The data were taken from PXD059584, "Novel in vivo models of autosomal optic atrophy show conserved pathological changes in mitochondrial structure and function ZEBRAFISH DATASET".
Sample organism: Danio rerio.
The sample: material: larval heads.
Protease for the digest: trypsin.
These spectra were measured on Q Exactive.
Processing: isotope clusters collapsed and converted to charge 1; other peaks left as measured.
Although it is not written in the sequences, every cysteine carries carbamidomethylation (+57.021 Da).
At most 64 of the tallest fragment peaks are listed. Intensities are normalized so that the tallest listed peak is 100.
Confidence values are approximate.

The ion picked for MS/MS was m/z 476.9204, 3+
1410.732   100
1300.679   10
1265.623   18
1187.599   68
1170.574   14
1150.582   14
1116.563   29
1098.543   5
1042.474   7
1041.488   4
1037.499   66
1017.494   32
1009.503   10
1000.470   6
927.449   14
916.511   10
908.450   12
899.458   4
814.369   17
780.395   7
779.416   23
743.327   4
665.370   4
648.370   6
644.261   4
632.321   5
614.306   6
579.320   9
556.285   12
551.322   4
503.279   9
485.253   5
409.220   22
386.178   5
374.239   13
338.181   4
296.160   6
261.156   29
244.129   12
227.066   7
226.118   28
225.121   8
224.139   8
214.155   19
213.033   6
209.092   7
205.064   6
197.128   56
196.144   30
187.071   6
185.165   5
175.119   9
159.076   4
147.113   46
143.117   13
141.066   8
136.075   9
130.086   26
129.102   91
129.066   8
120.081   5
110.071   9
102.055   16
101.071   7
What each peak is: 147.113 y1; 261.156 y2; 374.239 y3; 503.279 y4; 632.321 y5; 1017.494 y8; 1116.563 y9; 1187.599 y10; 1300.679 y11; 129.102 y1-H2O; 130.086 y1-NH3; 244.129 y2-NH3; 1000.470 y8-NH3; 1098.543 y9-H2O; 1170.574 y10-NH3; 224.139 b2-H2O; 225.121 b2-NH3; 296.160 b3-NH3; 665.370 b6-NH3; 779.416 b7-H2O; 780.395 b7-NH3; 908.450 b8-H2O; 1037.499 b9-H2O; 1150.582 b10-H2O; 101.071 a1; 214.155 a2; 386.178 RND internal; 102.055 immonium E
Possible peptides:
1. QLAVRNDEELNK, very strong
Monoisotopic mass: 1427.7369 Da
Share of listed intensity explained: 55%
Backbone bonds with an ion: 9 of 11
Neutral mass: 1427.739 Da
Residues the ladder does not order: R5-D7